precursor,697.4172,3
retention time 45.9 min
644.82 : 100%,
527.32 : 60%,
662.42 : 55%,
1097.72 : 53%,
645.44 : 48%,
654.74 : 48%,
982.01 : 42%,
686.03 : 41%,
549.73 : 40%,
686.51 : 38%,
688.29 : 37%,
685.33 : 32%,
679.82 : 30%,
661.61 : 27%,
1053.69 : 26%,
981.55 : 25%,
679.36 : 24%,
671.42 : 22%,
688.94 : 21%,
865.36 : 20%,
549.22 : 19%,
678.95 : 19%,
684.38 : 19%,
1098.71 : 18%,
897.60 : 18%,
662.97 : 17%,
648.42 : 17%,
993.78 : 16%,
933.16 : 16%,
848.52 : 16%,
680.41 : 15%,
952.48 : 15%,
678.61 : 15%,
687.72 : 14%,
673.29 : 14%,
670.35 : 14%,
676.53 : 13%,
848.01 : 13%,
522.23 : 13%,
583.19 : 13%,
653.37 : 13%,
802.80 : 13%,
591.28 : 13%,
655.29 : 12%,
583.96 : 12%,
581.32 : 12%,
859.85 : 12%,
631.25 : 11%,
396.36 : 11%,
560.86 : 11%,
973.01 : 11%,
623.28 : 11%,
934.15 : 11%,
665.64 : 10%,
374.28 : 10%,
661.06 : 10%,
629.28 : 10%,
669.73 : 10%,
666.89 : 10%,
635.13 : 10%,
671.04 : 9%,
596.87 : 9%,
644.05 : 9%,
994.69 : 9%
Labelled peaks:
374.28 → y3 +NIK
1097.72 → y10
549.73 → y10++
670.35 → y12++ +NK
848.01 → y16++
897.60 → y17++ +V
933.16 → y18++ +A
982.01 → y19++ +P
654.74 → y19+++
396.36 → b4
865.36 → b9
802.80 → b16++
684.38 → y6-NH3
686.51 → b14-H2O++
581.32 → b6 or b12++
1098.71 → y10 isotope
ID: KPAVGQGLNKPAEVTLLNIK [confident]
Elemental formula: C94H164N26O27
Intensity explained: 28%
Cleavages seen: 9 of 19
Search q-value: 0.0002

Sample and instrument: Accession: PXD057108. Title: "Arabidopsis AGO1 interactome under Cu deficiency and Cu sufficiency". The sample was taken from Arabidopsis thaliana. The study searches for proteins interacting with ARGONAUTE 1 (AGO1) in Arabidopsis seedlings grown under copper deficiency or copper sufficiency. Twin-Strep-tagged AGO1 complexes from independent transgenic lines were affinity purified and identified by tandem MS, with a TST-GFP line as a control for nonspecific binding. Sample conditions: strain: Col-0; material: seedlings; time: 12 days growth; extract: Strep-Tactin affinity purification of TST-AGO1 complexes. The proteins were cleaved with trypsin. Fragmentation by CID; spectra measured on Orbitrap Fusion. Low-resolution MS/MS; allow 0.5 m/z on fragment masses.